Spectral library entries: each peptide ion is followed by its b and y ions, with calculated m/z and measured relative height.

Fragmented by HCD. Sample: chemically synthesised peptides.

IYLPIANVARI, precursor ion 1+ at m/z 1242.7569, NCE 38
mz 277.155 intensity 39 = b2
mz 359.240 intensity 4 = y3
mz 390.239 intensity 10 = b3
mz 487.292 intensity 13 = b4
mz 853.525 intensity 8 = y8
mz 1111.662 intensity 6 = b10
mz 1129.673 intensity 100 = y10

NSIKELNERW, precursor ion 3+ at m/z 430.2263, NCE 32
mz 202.082 intensity 12 = b2
mz 205.097 intensity 38 = y1
mz 315.166 intensity 4 = b3
mz 361.198 intensity 29 = y2
mz 487.756 intensity 61 = y7++
mz 490.241 intensity 81 = y3
mz 544.298 intensity 8 = y8++
mz 572.304 intensity 10 = b5
mz 587.814 intensity 9 = y9++
mz 604.284 intensity 96 = y4
mz 717.368 intensity 68 = y5
mz 846.410 intensity 100 = y6
mz 974.505 intensity 35 = y7

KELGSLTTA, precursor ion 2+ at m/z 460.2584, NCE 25
mz 191.103 intensity 100 = y2
mz 258.145 intensity 4 = b2
mz 292.150 intensity 8 = y3
mz 365.211 intensity 6 = b7++
mz 371.229 intensity 11 = b3
mz 405.234 intensity 3 = y4
mz 415.735 intensity 4 = b8++
mz 515.282 intensity 12 = b5
mz 549.288 intensity 2 = y6
mz 628.366 intensity 40 = b6
mz 662.372 intensity 3 = y7
mz 729.414 intensity 89 = b7
mz 830.462 intensity 22 = b8

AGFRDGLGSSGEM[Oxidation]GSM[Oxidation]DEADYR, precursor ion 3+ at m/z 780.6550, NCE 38
mz 129.066 intensity 2 = b2
mz 175.119 intensity 15 = y1
mz 338.182 intensity 100 = y2
mz 432.235 intensity 5 = b4
mz 453.209 intensity 7 = y3
mz 524.246 intensity 12 = y4
mz 547.262 intensity 5 = b5
mz 567.762 intensity 2 = b12++
mz 604.284 intensity 6 = b6
mz 653.289 intensity 16 = y5
mz 717.368 intensity 13 = b7
mz 768.316 intensity 20 = y6
mz 774.389 intensity 13 = b8
mz 861.421 intensity 10 = b9
mz 915.351 intensity 6 = y7
mz 948.453 intensity 5 = b10
mz 1002.383 intensity 2 = y8
mz 1005.475 intensity 11 = b11
mz 1059.405 intensity 6 = y9
mz 1134.517 intensity 17 = b12

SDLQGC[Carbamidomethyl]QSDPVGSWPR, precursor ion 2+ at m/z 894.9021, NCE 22
mz 272.172 intensity 92 = y2
mz 316.150 intensity 17 = b3
mz 444.209 intensity 27 = b4
mz 458.251 intensity 43 = y3
mz 501.230 intensity 7 = b5
mz 545.283 intensity 18 = y4
mz 602.305 intensity 70 = y5
mz 661.261 intensity 20 = b6
mz 737.331 intensity 61 = y13++
mz 789.320 intensity 21 = b7
mz 793.873 intensity 54 = y14++
mz 798.426 intensity 100 = y7
mz 876.352 intensity 25 = b8
mz 913.453 intensity 33 = y8
mz 991.379 intensity 74 = b9
mz 1000.485 intensity 46 = y9
mz 1128.543 intensity 30 = y10
mz 1187.500 intensity 46 = b11
mz 1244.521 intensity 6 = b12
mz 1288.574 intensity 13 = y11
mz 1331.553 intensity 17 = b13
mz 1345.595 intensity 55 = y12
mz 1517.633 intensity 14 = b14

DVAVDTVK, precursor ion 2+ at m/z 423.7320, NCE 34
mz 147.113 intensity 19 = y1
mz 215.103 intensity 43 = b2
mz 246.181 intensity 19 = y2
mz 286.140 intensity 18 = b3
mz 347.229 intensity 25 = y3
mz 462.256 intensity 28 = y4
mz 561.324 intensity 22 = y5
mz 632.361 intensity 100 = y6

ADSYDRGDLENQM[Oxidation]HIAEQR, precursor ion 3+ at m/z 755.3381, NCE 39
mz 175.119 intensity 40 = y1
mz 187.071 intensity 19 = b2
mz 274.103 intensity 9 = b3
mz 303.178 intensity 66 = y2
mz 377.204 intensity 21 = y6++
mz 432.220 intensity 13 = y3
mz 503.257 intensity 100 = y4
mz 616.341 intensity 75 = y5
mz 708.295 intensity 4 = b6
mz 753.400 intensity 50 = y6
mz 880.343 intensity 56 = b8
mz 900.436 intensity 3 = y7
mz 993.427 intensity 16 = b9
mz 1122.470 intensity 36 = b10
mz 1236.513 intensity 25 = b11
mz 1364.571 intensity 9 = b12

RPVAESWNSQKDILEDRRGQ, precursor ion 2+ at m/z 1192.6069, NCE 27
mz 254.161 intensity 25 = b2
mz 360.199 intensity 8 = y3
mz 516.300 intensity 100 = y4
mz 553.309 intensity 14 = b5
mz 631.327 intensity 21 = y5
mz 940.464 intensity 7 = b8
mz 986.538 intensity 46 = y8
mz 1066.030 intensity 8 = y18++
mz 1091.062 intensity 12 = b18++
mz 1101.565 intensity 8 = y9
mz 1114.556 intensity 13 = y19++
mz 1119.572 intensity 25 = b19++
mz 1283.649 intensity 11 = b11
mz 1398.676 intensity 62 = b12
mz 1753.887 intensity 14 = b15
mz 1868.914 intensity 45 = b16

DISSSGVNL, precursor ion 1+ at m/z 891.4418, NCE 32
mz 132.102 intensity 3 = y1
mz 229.118 intensity 100 = b2
mz 246.145 intensity 54 = y2
mz 316.150 intensity 38 = b3
mz 345.213 intensity 5 = y3
mz 402.235 intensity 2 = y4
mz 403.182 intensity 7 = b4
mz 489.267 intensity 3 = y5
mz 490.214 intensity 4 = b5
mz 547.236 intensity 35 = b6
mz 576.299 intensity 2 = y6
mz 646.304 intensity 15 = b7
mz 663.331 intensity 2 = y7
mz 760.347 intensity 1 = b8

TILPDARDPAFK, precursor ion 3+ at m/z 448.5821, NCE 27
mz 147.113 intensity 6 = y1
mz 215.139 intensity 26 = b2
mz 294.181 intensity 6 = y2
mz 328.223 intensity 3 = b3
mz 365.218 intensity 1 = y3
mz 402.722 intensity 23 = y7++
mz 460.235 intensity 2 = y8++
mz 462.271 intensity 37 = y4
mz 508.762 intensity 56 = y9++
mz 565.304 intensity 100 = y10++
mz 621.846 intensity 6 = y11++
mz 804.436 intensity 2 = y7
mz 919.463 intensity 3 = y8
mz 1016.516 intensity 4 = y9

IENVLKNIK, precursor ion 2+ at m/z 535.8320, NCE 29
mz 147.113 intensity 25 = y1
mz 243.134 intensity 70 = b2
mz 260.197 intensity 5 = y2
mz 357.177 intensity 39 = b3
mz 357.747 intensity 2 = y6++
mz 374.240 intensity 18 = y3
mz 414.769 intensity 59 = y7++
mz 456.245 intensity 19 = b4
mz 479.290 intensity 64 = y8++
mz 502.335 intensity 30 = y4
mz 569.329 intensity 9 = b5
mz 615.419 intensity 62 = y5
mz 697.424 intensity 2 = b6
mz 714.487 intensity 24 = y6
mz 811.467 intensity 23 = b7
mz 828.530 intensity 100 = y7
mz 924.551 intensity 11 = b8
mz 957.573 intensity 34 = y8

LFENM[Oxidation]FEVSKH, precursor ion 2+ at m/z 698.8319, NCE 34
mz 156.077 intensity 100 = y1
mz 261.160 intensity 33 = b2
mz 284.172 intensity 10 = y2
mz 371.204 intensity 26 = y3
mz 373.695 intensity 1 = y6++
mz 390.202 intensity 5 = b3
mz 447.213 intensity 2 = y7++
mz 470.272 intensity 15 = y4
mz 504.234 intensity 8 = y8++
mz 504.245 intensity 8 = b4
mz 568.756 intensity 4 = y9++
mz 599.315 intensity 10 = y5
mz 642.290 intensity 7 = y10++
mz 651.281 intensity 2 = b5
mz 746.383 intensity 12 = y6
mz 798.349 intensity 1 = b6
mz 893.419 intensity 4 = y7
mz 1007.461 intensity 7 = y8
mz 1136.504 intensity 7 = y9
mz 1283.573 intensity 1 = y10